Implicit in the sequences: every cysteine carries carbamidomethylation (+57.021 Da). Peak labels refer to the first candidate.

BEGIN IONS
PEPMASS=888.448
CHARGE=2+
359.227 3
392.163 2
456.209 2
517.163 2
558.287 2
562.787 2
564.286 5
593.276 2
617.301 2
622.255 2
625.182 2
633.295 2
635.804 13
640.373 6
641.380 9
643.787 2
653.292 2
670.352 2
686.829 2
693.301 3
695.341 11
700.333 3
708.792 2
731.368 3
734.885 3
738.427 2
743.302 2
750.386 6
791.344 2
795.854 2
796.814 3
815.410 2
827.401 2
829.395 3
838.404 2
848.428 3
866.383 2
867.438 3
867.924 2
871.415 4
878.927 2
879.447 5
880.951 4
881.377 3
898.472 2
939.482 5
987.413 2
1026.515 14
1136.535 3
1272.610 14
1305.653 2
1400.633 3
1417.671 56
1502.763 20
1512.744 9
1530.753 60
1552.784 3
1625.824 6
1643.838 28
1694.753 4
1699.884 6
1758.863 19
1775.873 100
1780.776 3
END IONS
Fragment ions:
y3 +IIN: 359.227
y6 +PM[Oxidation]F: 750.386
b5: 640.373
b8 +PSD: 939.482
b9 +S: 1026.515
b11(2+) +PM[Oxidation]: 635.804
b12 +F: 1417.671
b13 +I: 1530.753
b14 +I: 1643.838
b12-NH3: 1400.633
b12-H2O(2+): 700.333
b13-H2O: 1512.744
b14-H2O: 1625.824
a13: 1502.763
parent-H2O(2+): 879.447
PM[Oxidation]F internal: 392.163
Possible identities:
1. IIRQEPSDSPM[Oxidation]FIIN	75%
2. IIRQEPSDSP[Oxidation]MFIIN	25%
From protein: Desmoglein-1 (DSG1, Q02413) | Location: 198-212 | Neutral mass: 1774.881 Da

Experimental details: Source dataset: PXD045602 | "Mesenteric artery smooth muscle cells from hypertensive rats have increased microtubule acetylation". The material is from Rattus norvegicus. enzyme=trypsin. Measured on timsTOF Pro. Note that fragments of known charge are reported as if singly charged.